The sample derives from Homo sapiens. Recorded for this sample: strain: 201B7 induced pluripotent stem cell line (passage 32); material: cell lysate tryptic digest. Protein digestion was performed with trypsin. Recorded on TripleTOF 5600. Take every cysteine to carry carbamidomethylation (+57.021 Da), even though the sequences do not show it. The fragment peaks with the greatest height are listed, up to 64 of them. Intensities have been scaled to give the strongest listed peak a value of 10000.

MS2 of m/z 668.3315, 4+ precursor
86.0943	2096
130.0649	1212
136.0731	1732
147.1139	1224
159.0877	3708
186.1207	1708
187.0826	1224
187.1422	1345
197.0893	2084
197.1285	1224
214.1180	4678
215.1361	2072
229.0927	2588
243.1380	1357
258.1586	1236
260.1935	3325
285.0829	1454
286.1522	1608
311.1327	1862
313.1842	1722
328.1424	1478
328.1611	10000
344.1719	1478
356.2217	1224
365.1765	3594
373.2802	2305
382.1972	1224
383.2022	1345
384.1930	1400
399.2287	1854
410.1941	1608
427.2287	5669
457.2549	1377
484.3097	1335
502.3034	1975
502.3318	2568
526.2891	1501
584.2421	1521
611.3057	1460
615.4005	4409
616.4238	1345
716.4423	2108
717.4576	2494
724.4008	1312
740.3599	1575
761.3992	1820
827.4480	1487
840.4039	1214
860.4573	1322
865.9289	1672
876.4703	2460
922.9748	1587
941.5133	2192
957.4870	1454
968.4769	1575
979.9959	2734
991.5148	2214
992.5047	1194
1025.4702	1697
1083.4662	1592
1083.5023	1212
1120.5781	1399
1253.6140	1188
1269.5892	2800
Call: VNNVVWDLDRPLEEDCTLELLK
Est. probability: 99%
Lower-ranked matches: n/a
PTMs: only the fixed ones
Calculated monoisotopic mass: 2669.3371 Da
Precursor error: -15.0 ppm
Backbone bonds with an ion: 14 of 21
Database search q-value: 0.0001
Protein: Threonine--tRNA ligase 1, cytoplasmic (TARS1, P26639)
Protein positions: 122-143
Species: Homo sapiens
Precursor neutral mass: 2669.297 Da
Marked peaks:
  86.0943 imm. L/I
  147.1139 y1
  186.1207 a2
  187.1422 y3(2+)
  197.0893 b2-17
  214.1180 b2
  229.0927 int(NN)
  258.1586 int(VW-28)
  260.1935 y2
  286.1522 int(VW)
  311.1327 b3-17
  313.1842 int(NVV)
  328.1611 b3
  373.2802 y3
  427.2287 b4
  484.3097 y4-18
  502.3318 y4
  526.2891 b5
  615.4005 y5
  716.4423 y6
  865.9289 y14(2+)
  876.4703 y7
  979.9959 y16(2+)
  991.5148 y8
  1253.6140 b21-18(2+)